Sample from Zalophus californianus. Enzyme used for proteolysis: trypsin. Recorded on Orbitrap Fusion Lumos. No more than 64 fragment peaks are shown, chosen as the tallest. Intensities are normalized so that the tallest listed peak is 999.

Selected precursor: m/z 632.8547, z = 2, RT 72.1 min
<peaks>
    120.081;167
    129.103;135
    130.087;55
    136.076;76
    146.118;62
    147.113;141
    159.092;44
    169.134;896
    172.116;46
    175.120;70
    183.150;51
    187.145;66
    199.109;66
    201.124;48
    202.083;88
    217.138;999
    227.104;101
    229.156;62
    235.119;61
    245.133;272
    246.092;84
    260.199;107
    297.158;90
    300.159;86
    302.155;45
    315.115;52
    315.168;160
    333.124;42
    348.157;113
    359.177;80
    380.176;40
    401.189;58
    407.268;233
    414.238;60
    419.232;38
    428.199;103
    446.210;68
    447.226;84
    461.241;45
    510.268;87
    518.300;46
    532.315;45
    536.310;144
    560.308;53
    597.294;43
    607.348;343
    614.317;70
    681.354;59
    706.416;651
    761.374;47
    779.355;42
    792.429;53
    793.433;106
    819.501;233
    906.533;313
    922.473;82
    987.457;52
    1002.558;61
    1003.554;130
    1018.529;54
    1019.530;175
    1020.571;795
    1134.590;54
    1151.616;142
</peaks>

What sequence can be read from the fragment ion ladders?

The neutral mass calculated from the precursor m/z 632.8547 and charge 2+ is 1263.695 Da.

Series: y; read from: C-terminus; start: water plus a proton (19.018):
y1 147.113: +128.095 = K
y2 260.199: +113.086 = L/I
y3 407.268: +147.069 = F
y4 536.310: +129.042 = E
y5 607.348: +71.038 = A
y6 706.416: +99.068 = V
y7 819.501: +113.085 = L/I
y8 906.533: +87.032 = S
y9 1020.571: +114.038 = N
y10 1151.616: +131.045 = M
Beyond the last y ion, up to the whole peptide (MH+): 113.09 = L/I

b series, reading in from the N-terminus, initial value a proton (1.007):
b2 245.133: +244.126 = a gap (could be F + P, or L/I + M, in either order)
b3 359.177: +114.044 = N
b4 446.210: +87.033 = S

The sequence assigned to this spectrum is LMNSIVAEFLK, and its computed mass is 1263.690 Da. These steps cannot tell L from I.

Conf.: very high
Fragment ions:
Imm-F 120.081
y1-H2O 129.103
y1-NH3 130.087
y1 147.113
internal SI 201.124
internal NS 202.083
a2 217.138
b2 245.133
internal MN 246.092
y2 260.199
internal NSI-H2O 297.158
internal VAE 300.159
internal MNS-H2O 315.115
internal NSI 315.168
internal MNS 333.124
internal AEF 348.157
b3 359.177
y3 407.268
internal NSIV 414.238
b4-H2O 428.199
b4 446.210
internal VAEF 447.226
internal AEFL 461.241
y4-H2O 518.300
y4 536.310
y5 607.348
y6 706.416
y7 819.501
y8 906.533
y9-H2O 1002.558
y9-NH3 1003.554
y9 1020.571
y10-NH3 1134.590
y10 1151.616